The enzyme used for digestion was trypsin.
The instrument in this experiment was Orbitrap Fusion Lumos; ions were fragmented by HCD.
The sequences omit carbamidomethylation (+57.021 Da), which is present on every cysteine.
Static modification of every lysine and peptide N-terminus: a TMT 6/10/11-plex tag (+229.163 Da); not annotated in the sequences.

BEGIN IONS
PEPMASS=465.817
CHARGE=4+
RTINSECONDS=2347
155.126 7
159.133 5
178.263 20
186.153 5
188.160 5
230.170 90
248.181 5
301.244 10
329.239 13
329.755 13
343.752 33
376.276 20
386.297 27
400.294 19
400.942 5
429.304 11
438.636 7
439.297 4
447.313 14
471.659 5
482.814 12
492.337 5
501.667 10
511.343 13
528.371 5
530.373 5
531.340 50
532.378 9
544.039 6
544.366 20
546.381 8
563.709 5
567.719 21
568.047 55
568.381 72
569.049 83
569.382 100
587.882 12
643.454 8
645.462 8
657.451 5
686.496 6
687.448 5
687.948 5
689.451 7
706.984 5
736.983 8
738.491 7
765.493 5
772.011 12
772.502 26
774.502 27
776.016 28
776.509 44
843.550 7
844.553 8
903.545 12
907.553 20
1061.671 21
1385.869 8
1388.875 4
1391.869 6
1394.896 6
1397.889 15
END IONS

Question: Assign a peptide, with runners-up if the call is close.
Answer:
1) VKLPSGSKK | almost certain, 99%

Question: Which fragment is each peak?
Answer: 376.276: y1+; 439.297: y4++; 482.814: y5++; 1061.671: y6+; 531.340: y6++; 587.882: y7++; 511.343: y8+++; 329.239: b1+; 686.496: b2+; 343.752: b2++; 400.294: b3++; 492.337: b5++; 301.244: a1+; 230.170: tag ion

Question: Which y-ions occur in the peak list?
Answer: y1, y4, y5, y6, y7 and y8.

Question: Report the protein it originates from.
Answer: Large ribosomal subunit protein uL2 (Rpl8, A0A8C2QD22), residues 148 to 156; number of other genes with the same peptide: 3.